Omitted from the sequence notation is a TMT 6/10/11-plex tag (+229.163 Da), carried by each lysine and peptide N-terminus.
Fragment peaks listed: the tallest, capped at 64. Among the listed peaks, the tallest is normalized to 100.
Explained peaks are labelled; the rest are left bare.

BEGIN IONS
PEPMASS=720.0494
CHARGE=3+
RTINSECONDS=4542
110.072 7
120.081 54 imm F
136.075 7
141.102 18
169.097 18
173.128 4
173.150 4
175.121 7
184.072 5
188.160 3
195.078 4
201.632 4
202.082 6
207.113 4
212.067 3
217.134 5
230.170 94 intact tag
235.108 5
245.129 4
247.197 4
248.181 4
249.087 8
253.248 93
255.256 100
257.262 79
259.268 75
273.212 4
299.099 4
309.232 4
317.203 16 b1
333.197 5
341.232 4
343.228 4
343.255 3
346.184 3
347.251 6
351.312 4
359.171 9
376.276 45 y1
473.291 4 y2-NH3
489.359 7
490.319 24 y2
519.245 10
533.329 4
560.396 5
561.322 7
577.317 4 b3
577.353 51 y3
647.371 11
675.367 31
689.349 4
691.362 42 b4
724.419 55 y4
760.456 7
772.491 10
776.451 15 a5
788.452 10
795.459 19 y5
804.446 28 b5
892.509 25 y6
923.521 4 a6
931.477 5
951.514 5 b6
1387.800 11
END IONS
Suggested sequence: SP(ox)FNIFSNNPAFSNK
Posterior probability: 70%
Alternative assignments: other - 30%

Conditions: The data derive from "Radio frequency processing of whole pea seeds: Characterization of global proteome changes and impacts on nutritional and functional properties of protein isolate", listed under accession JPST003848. Source organism: Lathyrus oleraceus subsp. oleraceus. Sample conditions: material: seed protein isolate. Proteolytic enzyme: trypsin. Measurements were performed with Q Exactive as the instrument.